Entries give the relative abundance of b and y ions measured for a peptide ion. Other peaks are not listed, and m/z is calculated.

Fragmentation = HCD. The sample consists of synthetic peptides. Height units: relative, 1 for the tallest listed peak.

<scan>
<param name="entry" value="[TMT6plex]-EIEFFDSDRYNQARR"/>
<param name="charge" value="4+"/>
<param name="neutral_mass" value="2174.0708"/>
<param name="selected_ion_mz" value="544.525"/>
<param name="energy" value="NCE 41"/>
<Mz>175.119 201.632 265.662 321.846 322.683 331.220 359.213 389.199 402.257 404.215 427.541 472.297 476.564 482.265 525.587 530.316 583.295 601.339 606.296 640.808 684.835 714.342 748.408 787.877 852.398 887.418 908.940 1010.503 1212.562</Mz>
<int>0.65 0.01 0.01 0.19 0.03 0.16 0.66 0.44 0.02 0.14 0.03 0.64 0.04 0.10 0.04 0.03 0.08 1.00 0.02 0.07 0.05 0.04 0.25 0.04 0.03 0.01 0.02 0.07 0.02</int>
<ann>"y1" "y3++" "y4++" "y7+++" "y5++" "y2" "b1" "y9+++" "y3" "y6++" "y10+++" "b2" "y11+++" "y7++" "y12+++" "y4" "y9++" "b3" "y14+++" "y10++" "b9++" "y11++" "b4" "y12++" "y13++" "b12++" "y14++" "b6" "b8"</ann>
</scan>

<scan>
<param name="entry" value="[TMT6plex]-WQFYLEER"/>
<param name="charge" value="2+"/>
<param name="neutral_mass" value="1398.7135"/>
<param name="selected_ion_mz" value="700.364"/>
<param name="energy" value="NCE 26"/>
<Mz>304.162 416.250 544.308 546.288 709.352 854.440 856.420 967.524 984.479 1096.567 1225.609</Mz>
<int>1.00 0.23 0.16 0.03 0.06 0.22 0.11 0.26 0.28 0.87 0.32</int>
<ann>"y2" "b1" "b2" "y4" "y5" "b4" "y6" "b5" "y7" "b6" "b7"</ann>
</scan>

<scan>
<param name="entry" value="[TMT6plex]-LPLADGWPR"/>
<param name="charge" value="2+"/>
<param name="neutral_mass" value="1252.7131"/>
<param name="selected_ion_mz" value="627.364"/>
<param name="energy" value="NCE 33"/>
<Mz>175.119 272.172 343.254 440.307 456.240 458.251 515.273 553.391 624.428 630.299 701.337 739.455 796.477 814.421 911.473 982.556 1079.609</Mz>
<int>0.05 0.09 0.76 0.02 0.03 0.01 1.00 0.04 0.03 0.03 0.04 0.56 0.12 0.03 1.00 0.13 0.01</int>
<ann>"y1" "y2" "b1" "b2" "y8++" "y3" "y4" "b3" "b4" "y5" "y6" "b5" "b6" "y7" "y8" "b7" "b8"</ann>
</scan>

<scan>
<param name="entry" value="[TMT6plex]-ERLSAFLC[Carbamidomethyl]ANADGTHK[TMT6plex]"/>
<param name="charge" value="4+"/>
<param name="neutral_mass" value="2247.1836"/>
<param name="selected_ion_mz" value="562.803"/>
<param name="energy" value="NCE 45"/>
<Mz>257.171 258.161 307.695 336.206 358.219 359.213 376.276 393.737 467.271 513.335 515.314 523.813 603.829 614.382 639.347 671.404 696.369 731.887 786.467 789.401 817.912 857.468 933.536 971.511 1046.620 1206.650 1277.687</Mz>
<int>0.40 0.04 0.03 0.05 0.06 0.06 1.00 0.09 0.37 0.28 0.03 0.30 0.26 0.05 0.09 0.09 0.13 0.02 0.09 0.04 0.02 0.02 0.15 0.02 0.07 0.03 0.02</int>
<ann>"y2++" "b2++" "y3++" "y4++" "b4++" "b1" "y1" "b5++" "b6++" "y2" "b2" "b7++" "b8++" "y3" "b9++" "y4" "b10++" "b11++" "b5" "b12++" "b13++" "y6" "b6" "y7" "b7" "b8" "b9"</ann>
</scan>

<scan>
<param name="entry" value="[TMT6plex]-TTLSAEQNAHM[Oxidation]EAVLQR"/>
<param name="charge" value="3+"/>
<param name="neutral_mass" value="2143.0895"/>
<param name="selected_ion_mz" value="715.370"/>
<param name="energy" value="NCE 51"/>
<Mz>175.119 303.178 331.218 416.262 432.266 515.330 545.350 586.367 632.382 703.419 715.410 832.461 960.520 1074.563 1145.600</Mz>
<int>0.89 0.13 0.42 0.11 0.94 0.09 0.68 0.30 1.00 0.53 0.23 0.42 0.13 0.08 0.04</int>
<ann>"y1" "y2" "b1" "y3" "b2" "y4" "b3" "y5" "b4" "b5" "y6" "b6" "b7" "b8" "b9"</ann>
</scan>

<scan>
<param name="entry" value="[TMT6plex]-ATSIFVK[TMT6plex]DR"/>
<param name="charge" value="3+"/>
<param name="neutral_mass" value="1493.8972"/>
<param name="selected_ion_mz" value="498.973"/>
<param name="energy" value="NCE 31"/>
<Mz>175.119 290.146 301.207 324.206 373.740 402.255 447.274 489.287 547.332 597.856 602.371 603.387 647.404 660.900 746.472 749.440 848.508 893.541</Mz>
<int>0.70 0.01 0.04 0.01 0.02 0.03 0.03 0.13 0.03 0.08 0.16 0.13 0.02 1.00 0.01 0.09 0.01 0.02</int>
<ann>"y1" "y2" "b1" "y3++" "y4++" "b2" "y5++" "b3" "y7++" "y8++" "b4" "b7++" "y3" "b8++" "y4" "b5" "b6" "y5"</ann>
</scan>

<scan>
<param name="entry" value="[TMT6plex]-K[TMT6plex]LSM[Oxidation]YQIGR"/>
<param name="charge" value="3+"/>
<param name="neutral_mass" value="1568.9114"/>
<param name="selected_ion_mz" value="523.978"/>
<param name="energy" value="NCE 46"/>
<Mz>175.119 232.140 294.218 345.224 350.760 394.276 467.793 473.283 549.325 587.428 636.346 700.512 787.544</Mz>
<int>1.00 0.19 0.41 0.14 0.23 0.70 0.11 0.08 0.03 0.12 0.26 0.03 0.05</int>
<ann>"y1" "y2" "b1++" "y3" "b2++" "b3++" "b4++" "y4" "b5++" "b1" "y5" "b2" "b3"</ann>
</scan>

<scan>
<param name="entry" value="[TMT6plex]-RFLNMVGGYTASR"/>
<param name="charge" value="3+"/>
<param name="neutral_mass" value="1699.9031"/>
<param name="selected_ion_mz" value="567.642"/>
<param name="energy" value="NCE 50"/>
<Mz>175.119 193.639 262.151 267.173 323.716 333.188 380.737 386.271 434.236 446.257 495.791 524.302 533.340 552.813 597.299 646.424 654.321 711.342 760.467 810.410 891.507 1104.619</Mz>
<int>1.00 0.43 0.15 0.12 0.07 0.12 0.58 0.28 0.21 0.17 0.07 0.16 0.08 0.14 0.03 0.12 0.07 0.43 0.38 0.08 0.08 0.03</int>
<ann>"y1" "b1++" "y2" "b2++" "b3++" "y3" "b4++" "b1" "y4" "b5++" "b6++" "b7++" "b2" "b8++" "y5" "b3" "y6" "y7" "b4" "y8" "b5" "b8"</ann>
</scan>